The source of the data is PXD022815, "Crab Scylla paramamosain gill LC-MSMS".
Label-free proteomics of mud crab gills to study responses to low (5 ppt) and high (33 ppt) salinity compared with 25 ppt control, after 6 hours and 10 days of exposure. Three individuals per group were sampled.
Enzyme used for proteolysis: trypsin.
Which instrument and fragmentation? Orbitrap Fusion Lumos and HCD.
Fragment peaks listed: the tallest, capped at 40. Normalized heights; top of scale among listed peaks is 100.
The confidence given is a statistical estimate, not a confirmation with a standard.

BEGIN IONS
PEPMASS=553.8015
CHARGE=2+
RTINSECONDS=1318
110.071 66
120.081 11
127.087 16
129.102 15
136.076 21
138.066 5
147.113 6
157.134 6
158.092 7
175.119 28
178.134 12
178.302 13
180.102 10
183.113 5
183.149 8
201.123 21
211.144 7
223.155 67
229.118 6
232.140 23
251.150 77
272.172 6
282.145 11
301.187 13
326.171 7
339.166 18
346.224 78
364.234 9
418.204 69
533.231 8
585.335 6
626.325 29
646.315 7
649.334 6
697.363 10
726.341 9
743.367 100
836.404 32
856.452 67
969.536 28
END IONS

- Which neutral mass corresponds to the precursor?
  1105.588 Da, obtained as 2 × (m/z − 1.00728).

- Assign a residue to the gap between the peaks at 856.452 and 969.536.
  The step is 113.084; leucine or isoleucine (L/I) has residue mass 113.084 and matches it.

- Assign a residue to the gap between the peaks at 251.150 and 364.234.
  Between the peaks lies a gap of 113.084, matching leucine or isoleucine (L/I), for which the residue mass is 113.084.

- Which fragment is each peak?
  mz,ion
110.071,imm H
158.092,y1-NH3
175.119,y1
183.149,int LP-CO
201.123,int ID-CO
211.144,int LP
223.155,a2
229.118,int ID
232.140,y2
251.150,b2
326.171,int PID
346.224,b3-H2O
364.234,b3
418.204,y4
533.231,y5
646.315,y6
726.341,y7-NH3
743.367,y7
856.452,y8
969.536,y9

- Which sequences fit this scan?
  HLLPIDGEGR
Assignment confidence: very high, 99%
Next best: none found